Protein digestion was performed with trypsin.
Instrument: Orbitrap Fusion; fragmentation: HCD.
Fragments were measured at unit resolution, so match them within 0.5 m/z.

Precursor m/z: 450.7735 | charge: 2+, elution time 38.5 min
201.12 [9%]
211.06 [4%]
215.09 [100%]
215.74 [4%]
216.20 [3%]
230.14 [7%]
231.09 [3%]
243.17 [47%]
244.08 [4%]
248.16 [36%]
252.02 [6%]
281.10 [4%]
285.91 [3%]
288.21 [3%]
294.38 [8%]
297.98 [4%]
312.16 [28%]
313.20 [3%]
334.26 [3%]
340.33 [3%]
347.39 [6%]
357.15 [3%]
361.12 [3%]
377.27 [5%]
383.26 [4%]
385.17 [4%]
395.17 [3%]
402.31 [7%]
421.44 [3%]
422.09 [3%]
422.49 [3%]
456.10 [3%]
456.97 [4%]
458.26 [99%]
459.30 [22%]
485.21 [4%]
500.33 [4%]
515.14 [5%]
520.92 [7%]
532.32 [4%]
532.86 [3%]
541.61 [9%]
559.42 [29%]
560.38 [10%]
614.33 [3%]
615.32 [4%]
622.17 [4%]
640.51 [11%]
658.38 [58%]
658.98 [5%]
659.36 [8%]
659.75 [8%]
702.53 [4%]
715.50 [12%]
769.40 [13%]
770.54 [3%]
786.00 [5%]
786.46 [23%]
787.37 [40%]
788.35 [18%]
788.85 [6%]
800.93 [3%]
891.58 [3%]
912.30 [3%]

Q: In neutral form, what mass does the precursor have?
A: A neutral mass of 899.532 Da follows from (m/z − 1.00728) × 2.

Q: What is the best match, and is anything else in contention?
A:
1. LEVTPITK (confident)

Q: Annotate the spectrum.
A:
* 248.16 = y2
* 458.26 = y4
* 559.42 = y5
* 658.38 = y6
* 787.37 = y7
* 243.17 = b2
* 769.40 = y7-H2O
* 215.09 = a2
* 459.30 = y4 isotope
* 560.38 = y5 isotope
* 770.54 = y7-H2O isotope
* 788.35 = y7 isotope

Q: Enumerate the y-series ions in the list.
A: y2, y4, y5, y6 and y7.

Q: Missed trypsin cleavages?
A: There are none.

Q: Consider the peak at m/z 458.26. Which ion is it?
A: The ion at m/z 458.26 is y4, corresponding to the last 4 residues (PITK), charge 1+.